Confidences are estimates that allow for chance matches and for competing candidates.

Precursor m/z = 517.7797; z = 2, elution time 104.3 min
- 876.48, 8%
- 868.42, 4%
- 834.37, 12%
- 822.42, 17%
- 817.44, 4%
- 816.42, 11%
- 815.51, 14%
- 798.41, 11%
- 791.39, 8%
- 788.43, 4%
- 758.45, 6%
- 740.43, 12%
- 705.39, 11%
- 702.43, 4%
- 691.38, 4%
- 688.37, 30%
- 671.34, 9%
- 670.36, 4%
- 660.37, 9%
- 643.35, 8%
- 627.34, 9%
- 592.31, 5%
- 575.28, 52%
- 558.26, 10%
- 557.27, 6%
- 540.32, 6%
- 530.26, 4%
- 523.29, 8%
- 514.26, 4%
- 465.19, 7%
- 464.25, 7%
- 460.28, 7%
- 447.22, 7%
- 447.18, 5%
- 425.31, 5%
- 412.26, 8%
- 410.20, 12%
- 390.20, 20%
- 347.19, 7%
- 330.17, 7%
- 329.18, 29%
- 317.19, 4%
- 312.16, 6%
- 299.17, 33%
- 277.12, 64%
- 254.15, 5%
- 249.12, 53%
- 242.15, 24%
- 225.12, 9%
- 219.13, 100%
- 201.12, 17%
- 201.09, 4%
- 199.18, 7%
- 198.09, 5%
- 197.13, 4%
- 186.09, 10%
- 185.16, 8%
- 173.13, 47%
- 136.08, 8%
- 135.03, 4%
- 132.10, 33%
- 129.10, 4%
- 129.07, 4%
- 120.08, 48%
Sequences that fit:
1. FELGQLQSI 0.99
Chemical formula: C47H75N11O15
Calculated monoisotopic mass: 1033.5444 Da
Error: +0.4 ppm
Intensity explained: 69%
Bond coverage: 7 of 8
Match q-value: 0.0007
Taxon: Homo sapiens
Fragment assignments: {"120.08": "immonium F", "132.10": "y1", "186.09": "GQ internal", "201.12": "y2-H2O", "219.13": "y2", "242.15": "QL internal", "249.12": "a2", "277.12": "b2", "299.17": "LGQ internal", "329.18": "y3-H2O", "330.17": "y3-NH3", "347.19": "y3", "390.20": "b3", "412.26": "LGQL internal", "447.22": "b4", "460.28": "y4", "557.27": "b5-H2O", "558.26": "b5-NH3", "575.28": "b5", "627.34": "y6-H2O", "660.37": "a6", "670.36": "b6-H2O", "671.34": "b6-NH3", "688.37": "b6", "740.43": "y7-H2O", "788.43": "a7", "798.41": "b7-H2O", "816.42": "b7"}

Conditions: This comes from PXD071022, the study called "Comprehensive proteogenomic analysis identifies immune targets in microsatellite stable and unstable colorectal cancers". Species: Homo sapiens. Experimental condition: material: primary tumor tissue (large intestine); clinical group: mucinous adenocarcinoma; extract: HLA class I peptides (W6/32 immunoprecipitation). The spectra come from peptides that were not subjected to protease digestion. Measurements were performed with Orbitrap Ascend as the instrument.